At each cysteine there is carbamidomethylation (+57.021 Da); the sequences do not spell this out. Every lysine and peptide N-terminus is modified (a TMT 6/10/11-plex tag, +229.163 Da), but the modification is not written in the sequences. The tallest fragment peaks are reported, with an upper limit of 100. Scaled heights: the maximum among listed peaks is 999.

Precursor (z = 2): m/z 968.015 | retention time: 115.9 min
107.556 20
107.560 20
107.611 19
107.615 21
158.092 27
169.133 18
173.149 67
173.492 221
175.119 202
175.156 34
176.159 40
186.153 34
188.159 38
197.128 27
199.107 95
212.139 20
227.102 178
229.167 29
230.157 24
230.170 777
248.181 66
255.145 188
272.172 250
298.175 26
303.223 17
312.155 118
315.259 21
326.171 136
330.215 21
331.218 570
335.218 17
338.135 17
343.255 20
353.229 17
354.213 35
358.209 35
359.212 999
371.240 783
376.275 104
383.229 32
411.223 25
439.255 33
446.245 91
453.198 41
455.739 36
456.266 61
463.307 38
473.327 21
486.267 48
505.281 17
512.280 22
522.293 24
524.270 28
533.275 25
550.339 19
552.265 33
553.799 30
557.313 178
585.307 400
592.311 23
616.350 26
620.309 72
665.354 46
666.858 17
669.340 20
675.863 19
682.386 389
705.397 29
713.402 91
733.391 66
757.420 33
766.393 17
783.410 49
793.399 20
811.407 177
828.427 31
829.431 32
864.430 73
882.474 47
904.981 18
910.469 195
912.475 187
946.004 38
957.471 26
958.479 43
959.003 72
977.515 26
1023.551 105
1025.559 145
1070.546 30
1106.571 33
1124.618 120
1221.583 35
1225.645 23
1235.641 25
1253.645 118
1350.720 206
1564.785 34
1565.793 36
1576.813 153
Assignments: y1 (175.119) | y2 (272.172) | y3 (371.240) | y4 (486.267) | y6 (682.386) | y8 (912.475) | y9 (1025.559) | y12²⁺ (675.863) | y14 (1576.813) | b1 (359.212) | b2 (456.266) | b3 (585.307) | b5 (811.407) | b6 (910.469) | b7 (1023.551) | b9 (1253.645) | b12 (1564.785) | y1-NH3 (158.092) | y2-NH3 (255.145) | y3-H2O (353.229) | y3-NH3 (354.213) | y6-NH3 (665.354) | y12-H2O²⁺ (666.858) | b5-H2O (793.399) | b9-H2O (1235.641) | a1 (331.218) | a3 (557.313) | a5 (783.410) | a6 (882.474) | a9 (1225.645) | parent-H2O²⁺ (959.003) | int. PV-CO (169.133) | int. PV (197.128) | int. PE-CO (199.107) | int. PE (227.102) | int. PVD (312.155) | int. PEV (326.171) | int. PVDV (411.223) | int. PEVI (439.255) | int. PEPE (453.198) | int. PEPEV (552.265) | int. PEVITE (669.340) | intact tag (230.170) | b12 iso1 (1565.793)
Candidate: EPEPEVITEPVDVPR (secure)
Explained intensity: 75%
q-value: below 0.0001
Order not shown by the fragments: P4-E5, T8-E9, P10-V11
Likely also present: TDSSLMLEDYSSK, 2+, precursor 967.49. Ions: y1 (376.275) | b2 (446.245) | y2 (463.307) | b3 (533.275) | y3 (550.339) | b4 (620.309) | y4 (713.402) | b5 (733.391) | y5 (828.427) | b6 (864.430) | y6 (957.471) | b7 (977.515) | b9 (1221.583)

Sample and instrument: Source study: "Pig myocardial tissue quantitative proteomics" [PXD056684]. Organism of origin: Sus scrofa domesticus. Myocardial proteins were digested with trypsin on 30K filters and labelled with TMT10plex. Peptides were separated on a 50 cm C18 nano-column with a 300 min gradient and analysed on an Orbitrap Fusion by DDA with HCD fragmentation. The sample: strain: Large White; material: myocardial tissue. Digestion was done with trypsin. Note that the data were acquired on Orbitrap Fusion with HCD fragmentation.